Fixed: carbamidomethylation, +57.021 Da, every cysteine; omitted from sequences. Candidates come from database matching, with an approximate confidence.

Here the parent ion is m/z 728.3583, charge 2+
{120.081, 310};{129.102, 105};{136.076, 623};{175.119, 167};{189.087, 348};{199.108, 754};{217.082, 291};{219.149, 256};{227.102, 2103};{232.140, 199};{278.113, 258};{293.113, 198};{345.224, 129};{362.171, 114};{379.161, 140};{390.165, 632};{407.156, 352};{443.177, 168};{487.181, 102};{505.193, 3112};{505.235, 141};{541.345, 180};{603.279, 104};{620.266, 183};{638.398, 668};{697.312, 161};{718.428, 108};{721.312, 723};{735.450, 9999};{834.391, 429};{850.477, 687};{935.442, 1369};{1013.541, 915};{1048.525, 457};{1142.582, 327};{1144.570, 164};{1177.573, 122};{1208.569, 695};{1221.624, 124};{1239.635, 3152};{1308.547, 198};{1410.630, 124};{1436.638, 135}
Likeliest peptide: SEPEYDPPPVGLR (confident, 99%)
Error: -1.4 ppm | Intensity explained: 78% | Backbone bonds with an ion: 9 of 12 | Precursor neutral mass: 1454.702 Da | Residues the ladder does not order: S1-E2, P9-V10, G11-L12
Ions assigned: 136.08: immonium Y | 175.12: y1 | 189.09: a2 | 199.11: int(EP-CO) | 217.08: b2 | 227.10: int(EP) | 293.11: int(EY) | 345.22: y3 | 390.17: int(PEY) | 443.18: b4 | 505.19: int(PEYD) | 541.35: y5 | 638.40: y6 | 718.43: y7-NH3 | 735.45: y7 | 850.48: y8 | 1013.54: y9 | 1142.58: y10 | 1221.62: y11-H2O | 1239.64: y11

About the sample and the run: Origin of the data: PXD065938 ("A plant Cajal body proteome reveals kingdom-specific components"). In terms of species, the sample is from Nicotiana benthamiana. Sample conditions: material: leaf nuclear fractions and isolated Cajal bodies; extract: fluorescence-activated sorted nuclei and particles, crosslink reversed; method: label-free, Orbitrap Exploris 480, top20 HCD; pooled peak list. The proteins had been digested by trypsin. The peak lists were processed by MaxQuant, which moves fragments of known charge to their 1+ m/z.